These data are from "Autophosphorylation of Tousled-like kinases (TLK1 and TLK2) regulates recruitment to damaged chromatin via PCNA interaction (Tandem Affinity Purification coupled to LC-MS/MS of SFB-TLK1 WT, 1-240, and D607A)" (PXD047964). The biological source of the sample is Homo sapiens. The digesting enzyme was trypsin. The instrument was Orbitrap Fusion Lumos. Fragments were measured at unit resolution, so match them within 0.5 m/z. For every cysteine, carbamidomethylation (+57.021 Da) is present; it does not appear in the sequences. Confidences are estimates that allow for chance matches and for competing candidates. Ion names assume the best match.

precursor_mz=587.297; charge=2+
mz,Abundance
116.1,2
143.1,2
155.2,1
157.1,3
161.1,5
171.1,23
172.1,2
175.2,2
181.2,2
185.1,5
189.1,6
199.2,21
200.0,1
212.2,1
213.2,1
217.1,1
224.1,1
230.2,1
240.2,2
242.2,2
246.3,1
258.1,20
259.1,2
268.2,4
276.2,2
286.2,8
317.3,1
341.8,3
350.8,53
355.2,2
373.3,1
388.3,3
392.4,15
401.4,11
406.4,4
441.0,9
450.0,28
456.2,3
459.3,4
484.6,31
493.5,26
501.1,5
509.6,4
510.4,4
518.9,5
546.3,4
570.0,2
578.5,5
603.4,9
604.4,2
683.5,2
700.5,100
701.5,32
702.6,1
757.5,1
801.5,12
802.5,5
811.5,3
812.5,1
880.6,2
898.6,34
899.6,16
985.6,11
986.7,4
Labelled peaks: 175.2 -> y1+; 246.3 -> y2+; 317.3 -> y3+; 388.3 -> y4+; 459.3 -> y5+; 546.3 -> y6+; 603.4 -> y7+; 700.5 -> y8+; 350.8 -> y8++; 801.5 -> y9+; 401.4 -> y9++; 898.6 -> y10+; 450.0 -> y10++; 985.6 -> y11+; 493.5 -> y11++; 189.1 -> b2+; 157.1 -> y1-H2O+; 392.4 -> y9-H2O++; 441.0 -> y10-H2O++; 484.6 -> y11-H2O++; 171.1 -> b2-H2O+; 258.1 -> b3-H2O+; 456.2 -> b5-H2O+; 161.1 -> a2+; 578.5 -> parent-H2O++; 604.4 -> y7+ isotope; 701.5 -> y8+ isotope; 802.5 -> y9+ isotope; 899.6 -> y10+ isotope; 986.7 -> y11+ isotope
Best hit: STSPTPGSAAAAR [very strong]
Modified residues: none | Chemical formula: C47H80N16O19 | Calculated mass: 1172.5786 Da | Explained intensity: 82% | Backbone bonds with an ion: 11 of 12 | Protein: Serine/threonine-protein kinase tousled-like 1 (TLK1, Q9UKI8) | Protein positions: 20-32 | Neutral mass: 1172.579 Da | Peptide ends: one end was not made by the enzyme